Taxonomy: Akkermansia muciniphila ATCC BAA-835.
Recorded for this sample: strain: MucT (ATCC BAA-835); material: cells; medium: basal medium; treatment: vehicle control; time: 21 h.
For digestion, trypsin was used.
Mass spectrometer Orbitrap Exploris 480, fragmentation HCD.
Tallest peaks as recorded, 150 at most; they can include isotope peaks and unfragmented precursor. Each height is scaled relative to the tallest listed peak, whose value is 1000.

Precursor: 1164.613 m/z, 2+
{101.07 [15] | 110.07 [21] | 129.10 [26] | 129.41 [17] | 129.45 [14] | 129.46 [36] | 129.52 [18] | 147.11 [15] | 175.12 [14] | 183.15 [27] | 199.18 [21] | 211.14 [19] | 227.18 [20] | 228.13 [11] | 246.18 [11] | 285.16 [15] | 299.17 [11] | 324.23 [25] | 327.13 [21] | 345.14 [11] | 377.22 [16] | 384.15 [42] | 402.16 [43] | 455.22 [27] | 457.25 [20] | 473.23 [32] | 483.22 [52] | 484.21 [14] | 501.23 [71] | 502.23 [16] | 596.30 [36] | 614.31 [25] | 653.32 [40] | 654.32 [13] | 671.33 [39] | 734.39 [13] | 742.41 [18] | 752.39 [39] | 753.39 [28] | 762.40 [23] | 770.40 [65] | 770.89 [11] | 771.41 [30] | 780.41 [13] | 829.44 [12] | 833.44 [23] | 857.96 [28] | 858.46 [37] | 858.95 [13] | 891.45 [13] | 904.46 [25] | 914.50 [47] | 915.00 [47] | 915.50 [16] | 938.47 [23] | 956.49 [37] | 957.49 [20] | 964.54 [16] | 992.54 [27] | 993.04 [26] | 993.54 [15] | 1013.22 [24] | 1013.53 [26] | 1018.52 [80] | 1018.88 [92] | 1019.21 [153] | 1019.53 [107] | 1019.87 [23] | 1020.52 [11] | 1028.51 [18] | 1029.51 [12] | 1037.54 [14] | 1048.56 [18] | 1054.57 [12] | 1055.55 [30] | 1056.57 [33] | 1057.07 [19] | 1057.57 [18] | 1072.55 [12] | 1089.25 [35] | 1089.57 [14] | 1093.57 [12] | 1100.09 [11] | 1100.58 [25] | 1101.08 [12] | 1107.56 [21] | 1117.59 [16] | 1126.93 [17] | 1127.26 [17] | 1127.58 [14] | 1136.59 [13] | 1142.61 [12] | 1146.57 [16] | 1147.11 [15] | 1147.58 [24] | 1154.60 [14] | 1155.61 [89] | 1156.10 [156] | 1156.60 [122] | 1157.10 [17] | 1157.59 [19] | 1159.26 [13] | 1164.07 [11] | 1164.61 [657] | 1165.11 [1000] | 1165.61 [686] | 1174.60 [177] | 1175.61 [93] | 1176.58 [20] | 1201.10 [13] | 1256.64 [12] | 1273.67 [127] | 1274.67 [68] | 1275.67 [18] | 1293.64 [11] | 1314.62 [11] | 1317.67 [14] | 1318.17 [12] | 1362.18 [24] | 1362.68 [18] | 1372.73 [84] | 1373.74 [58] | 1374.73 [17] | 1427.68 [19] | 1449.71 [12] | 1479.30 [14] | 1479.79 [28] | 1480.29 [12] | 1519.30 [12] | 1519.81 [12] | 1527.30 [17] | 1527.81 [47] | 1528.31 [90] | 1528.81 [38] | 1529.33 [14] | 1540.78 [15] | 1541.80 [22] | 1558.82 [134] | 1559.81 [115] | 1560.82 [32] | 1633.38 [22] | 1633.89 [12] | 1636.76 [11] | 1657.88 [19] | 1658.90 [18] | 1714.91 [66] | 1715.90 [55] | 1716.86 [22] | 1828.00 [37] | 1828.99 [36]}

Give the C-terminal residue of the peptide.
That is lysine (K).

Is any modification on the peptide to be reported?
No, none.

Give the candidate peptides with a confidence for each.
ESQGVLGVWVVGVNAANRDMVK
Confidence: confident, 99%
Alternative assignments: none found

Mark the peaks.
y1 +K: 147.11
y2 +V: 246.18
y3 +M: 377.22
y6 +NRD: 762.40
y7 +A: 833.44
y8 +A: 904.46
y9 +N: 1018.52
y10 +V: 1117.59
y11 +G: 1174.60
y12 +V: 1273.67
y13 +V: 1372.73
y14 +W: 1558.82
y15 +V: 1657.88
y15++: 829.44
y16 +G: 1714.91
y16++: 857.96
y17 +L: 1828.00
y17++: 914.50
y19++ +GV: 992.54
y20++ +Q: 1056.57
y21++ +S: 1100.09
b3 +ESQ: 345.14
b4 +G: 402.16
b5 +V: 501.23
b6 +L: 614.31
b7 +G: 671.33
b8 +V: 770.40
b9 +W: 956.49
b10 +V: 1055.55
b11 +V: 1154.60
y1-H2O: 129.10
y12-NH3: 1256.64
y14-H2O: 1540.78
y14-NH3: 1541.80
b3-H2O: 327.13
b4-H2O: 384.15
b5-H2O: 483.22
b6-H2O: 596.30
b7-H2O: 653.32
b7-NH3: 654.32
b8-H2O: 752.39
b9-H2O: 938.47
b10-H2O: 1037.54
b11-H2O: 1136.59
a5: 473.23
a8: 742.41
prec-H2O++: 1155.61
prec-NH3++: 1156.10
prec++: 1164.61
int QGV: 285.16
imm Q: 101.07
b5 M+1: 502.23
b8 M+1: 771.41
y16++ M+1: 858.46
y17++ M+1: 915.00
y17++ M+2: 915.50
b9 M+1: 957.49
y19++ M+1: 993.04
y19++ M+2: 993.54
y20++ M+1: 1057.07
y20++ M+2: 1057.57
y21++ M+1: 1100.58
y21++ M+2: 1101.08
prec++ M+1: 1165.11
prec++ M+2: 1165.61
y11 M+1: 1175.61
y12 M+1: 1274.67
y12 M+2: 1275.67
y13 M+1: 1373.74
y13 M+2: 1374.73
y14 M+1: 1559.81
y14 M+2: 1560.82
y15 M+1: 1658.90
y17 M+1: 1828.99

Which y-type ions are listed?
y1, y2, y3, y6, y7, y8, y9, y10, y11, y12, y13, y14, y15, y16, y17, y19, y20 and y21.

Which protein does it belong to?
HEAT repeat domain-containing protein (Amuc_0420, B2UNE6), residues 196 to 217.